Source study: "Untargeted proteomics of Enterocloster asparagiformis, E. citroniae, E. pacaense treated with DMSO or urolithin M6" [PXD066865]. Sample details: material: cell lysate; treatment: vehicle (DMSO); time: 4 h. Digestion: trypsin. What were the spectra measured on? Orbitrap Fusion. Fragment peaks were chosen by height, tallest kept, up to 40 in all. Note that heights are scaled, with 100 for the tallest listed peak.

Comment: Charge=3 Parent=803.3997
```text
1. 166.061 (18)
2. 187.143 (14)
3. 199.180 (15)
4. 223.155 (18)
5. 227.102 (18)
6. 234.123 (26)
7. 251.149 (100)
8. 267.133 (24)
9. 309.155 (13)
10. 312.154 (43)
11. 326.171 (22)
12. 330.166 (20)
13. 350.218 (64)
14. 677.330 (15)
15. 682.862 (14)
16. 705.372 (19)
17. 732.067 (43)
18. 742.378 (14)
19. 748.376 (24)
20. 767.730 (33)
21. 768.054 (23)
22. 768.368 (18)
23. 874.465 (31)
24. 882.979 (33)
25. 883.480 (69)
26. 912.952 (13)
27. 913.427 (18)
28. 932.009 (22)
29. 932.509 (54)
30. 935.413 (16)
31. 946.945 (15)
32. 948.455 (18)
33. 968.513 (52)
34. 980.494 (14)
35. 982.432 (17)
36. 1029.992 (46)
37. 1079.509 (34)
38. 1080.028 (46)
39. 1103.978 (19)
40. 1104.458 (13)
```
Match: LHVYAGPDHEQAAQK[Carboxymethyl]PEVLTF (35%)
Precursor neutral mass: 2407.177 Da
Annotation:
```text
1. 166.061 (18) n/a
2. 187.143 (14) n/a
3. 199.180 (15) n/a
4. 223.155 (18) a_2
5. 227.102 (18) n/a
6. 234.123 (26) n/a
7. 251.149 (100) b_2
8. 267.133 (24) y_2
9. 309.155 (13) n/a
10. 312.154 (43) n/a
11. 326.171 (22) int. PEV
12. 330.166 (20) n/a
13. 350.218 (64) b_3
14. 677.330 (15) n/a
15. 682.862 (14) n/a
16. 705.372 (19) y_6
17. 732.067 (43) n/a
18. 742.378 (14) n/a
19. 748.376 (24) n/a
20. 767.730 (33) n/a
21. 768.054 (23) n/a
22. 768.368 (18) n/a
23. 874.465 (31) y_7-NH3
24. 882.979 (33) n/a
25. 883.480 (69) n/a
26. 912.952 (13) y_16++
27. 913.427 (18) n/a
28. 932.009 (22) n/a
29. 932.509 (54) n/a
30. 935.413 (16) n/a
31. 946.945 (15) n/a
32. 948.455 (18) y_17++
33. 968.513 (52) n/a
34. 980.494 (14) n/a
35. 982.432 (17) n/a
36. 1029.992 (46) y_18++
37. 1079.509 (34) y_19++
38. 1080.028 (46) n/a
39. 1103.978 (19) n/a
40. 1104.458 (13) n/a
```